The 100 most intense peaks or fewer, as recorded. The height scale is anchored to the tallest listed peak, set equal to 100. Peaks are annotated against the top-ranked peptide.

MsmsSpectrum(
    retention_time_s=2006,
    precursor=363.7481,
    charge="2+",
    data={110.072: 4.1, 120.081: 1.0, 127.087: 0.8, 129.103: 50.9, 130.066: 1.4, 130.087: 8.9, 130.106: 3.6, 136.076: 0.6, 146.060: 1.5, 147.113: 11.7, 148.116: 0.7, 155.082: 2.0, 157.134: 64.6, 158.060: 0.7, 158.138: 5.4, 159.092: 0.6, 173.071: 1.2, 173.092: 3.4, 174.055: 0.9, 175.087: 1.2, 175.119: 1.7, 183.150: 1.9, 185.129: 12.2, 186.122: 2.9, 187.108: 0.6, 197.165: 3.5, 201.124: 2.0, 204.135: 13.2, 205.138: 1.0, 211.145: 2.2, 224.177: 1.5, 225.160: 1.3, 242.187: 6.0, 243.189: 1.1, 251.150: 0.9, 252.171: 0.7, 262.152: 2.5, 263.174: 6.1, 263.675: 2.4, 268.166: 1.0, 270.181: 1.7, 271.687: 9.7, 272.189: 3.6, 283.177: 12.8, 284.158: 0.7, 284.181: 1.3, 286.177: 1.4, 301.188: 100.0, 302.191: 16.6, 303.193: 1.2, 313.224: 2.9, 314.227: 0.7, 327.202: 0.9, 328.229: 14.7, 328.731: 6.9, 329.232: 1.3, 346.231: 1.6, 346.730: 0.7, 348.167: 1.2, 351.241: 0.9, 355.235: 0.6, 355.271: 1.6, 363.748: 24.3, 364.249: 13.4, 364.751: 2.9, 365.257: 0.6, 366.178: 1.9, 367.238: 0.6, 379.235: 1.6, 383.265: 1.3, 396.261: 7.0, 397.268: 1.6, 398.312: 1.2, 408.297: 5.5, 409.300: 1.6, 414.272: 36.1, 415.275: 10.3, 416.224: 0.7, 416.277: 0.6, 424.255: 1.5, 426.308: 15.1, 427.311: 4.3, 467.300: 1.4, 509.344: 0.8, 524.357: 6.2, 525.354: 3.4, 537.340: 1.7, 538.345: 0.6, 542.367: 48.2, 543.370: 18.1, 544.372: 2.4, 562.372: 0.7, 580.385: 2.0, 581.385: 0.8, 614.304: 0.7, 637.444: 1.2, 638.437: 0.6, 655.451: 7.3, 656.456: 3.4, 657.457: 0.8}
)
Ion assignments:
| m/z | ion |
|---|---|
| 147.113 | y1 |
| 204.135 | y2 |
| 301.188 | y3 |
| 414.272 | y4 |
| 542.367 | y5 |
| 271.687 | y5(2+) |
| 655.451 | y6 |
| 328.229 | y6(2+) |
| 185.129 | b2 |
| 313.224 | b3 |
| 426.308 | b4 |
| 580.385 | b6 |
| 129.103 | y1-H2O |
| 130.087 | y1-NH3 |
| 186.122 | y2-H2O |
| 187.108 | y2-NH3 |
| 283.177 | y3-H2O |
| 284.158 | y3-NH3 |
| 396.261 | y4-H2O |
| 263.174 | y5-NH3(2+) |
| 408.297 | b4-H2O |
| 562.372 | b6-H2O |
| 157.134 | a2 |
| 398.312 | a4 |
| 355.235 | p-NH3(2+) |
| 363.748 | p(2+) |
| 127.087 | int PG-CO |
| 155.082 | int PG |
| 183.150 | int LP-CO |
| 211.145 | int LP |
| 242.187 | int LK |
| 268.166 | int LPG |
| 355.271 | int LKL |
| 130.106 | y1-H2O 13C |
| 148.116 | y1 13C |
| 158.138 | a2 13C |
| 205.138 | y2 13C |
| 243.189 | int LK 13C |
| 263.675 | y5-NH3(2+) 13C |
| 272.189 | y5(2+) 13C |
| 284.181 | y3-H2O 13C |
| 302.191 | y3 13C |
| 303.193 | y3 13C2 |
| 314.227 | b3 13C |
| 328.731 | y6(2+) 13C |
| 329.232 | y6(2+) 13C2 |
| 364.249 | p(2+) 13C |
| 364.751 | p(2+) 13C2 |
| 397.268 | y4-H2O 13C |
| 409.300 | b4-H2O 13C |
| 415.275 | y4 13C |
| 416.277 | y4 13C2 |
| 427.311 | b4 13C |
| 543.370 | y5 13C |
| 544.372 | y5 13C2 |
| 581.385 | b6 13C |
| 656.456 | y6 13C |
| 657.457 | y6 13C2 |
Putative peptide: ALKLPGK
Confidence: secure
Calculated monoisotopic mass: 725.4800 Da | Share of listed intensity explained: 90% | Bond coverage: 6 of 6 | Taxon: Homo sapiens | Stretches of unproven order: none

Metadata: The specimen is from Homo sapiens. Protein digestion was performed with trypsin. The fragmentation method was HCD.